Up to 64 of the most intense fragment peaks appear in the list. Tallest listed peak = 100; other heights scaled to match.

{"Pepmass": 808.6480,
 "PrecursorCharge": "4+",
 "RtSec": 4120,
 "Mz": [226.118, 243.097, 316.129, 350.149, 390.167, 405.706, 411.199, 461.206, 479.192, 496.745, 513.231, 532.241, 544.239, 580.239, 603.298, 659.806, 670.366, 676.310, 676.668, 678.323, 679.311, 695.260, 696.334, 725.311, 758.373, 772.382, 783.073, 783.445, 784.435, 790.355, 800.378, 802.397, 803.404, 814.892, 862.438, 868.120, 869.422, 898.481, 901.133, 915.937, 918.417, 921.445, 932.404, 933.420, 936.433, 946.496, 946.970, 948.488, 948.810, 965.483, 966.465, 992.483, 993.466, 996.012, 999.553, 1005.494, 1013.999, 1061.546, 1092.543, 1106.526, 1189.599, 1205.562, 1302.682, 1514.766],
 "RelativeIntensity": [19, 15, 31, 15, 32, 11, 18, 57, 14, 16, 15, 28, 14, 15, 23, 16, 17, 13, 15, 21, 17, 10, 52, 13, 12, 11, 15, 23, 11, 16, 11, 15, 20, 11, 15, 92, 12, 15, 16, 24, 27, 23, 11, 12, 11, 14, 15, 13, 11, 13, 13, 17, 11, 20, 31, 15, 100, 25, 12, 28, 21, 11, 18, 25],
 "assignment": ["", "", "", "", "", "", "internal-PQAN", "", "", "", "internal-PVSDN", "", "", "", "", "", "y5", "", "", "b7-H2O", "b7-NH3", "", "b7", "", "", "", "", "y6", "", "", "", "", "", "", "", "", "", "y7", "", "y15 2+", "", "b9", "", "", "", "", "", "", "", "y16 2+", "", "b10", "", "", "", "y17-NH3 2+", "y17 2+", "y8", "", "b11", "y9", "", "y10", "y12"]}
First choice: TPAPNSQPQANVPVSDNPDLQYDIGYFKR [98%]
Mods: none | Monoisotopic mass: 3230.5633 Da | Mass error: -0.1 ppm | Share of listed intensity explained: 37% | Cleavages seen: 14 of 28 | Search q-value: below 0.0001 | Source protein: Uncharacterized protein (Esi_0008_0151, D7G718) | Position in protein: 56-84 | Species: Ectocarpus siliculosus

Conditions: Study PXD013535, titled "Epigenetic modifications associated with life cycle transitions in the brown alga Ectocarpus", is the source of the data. The sample was sourced from Ectocarpus siliculosus. The study surveys histone post-translational modifications in the brown alga Ectocarpus by mass spectrometry of gel-purified histones. It combines this census with ChIP-seq and RNA-seq of sporophyte and gametophyte generations to relate histone marks to generation-biased gene expression. The deposited runs are identification runs. Sample details: strain: Ec32; material: histones from isolated nuclei; extract: acid-extracted histones, SDS-PAGE gel band, protease digest. Proteins were cut into peptides with trypsin. Instrument: Q Exactive HF-X, HCD.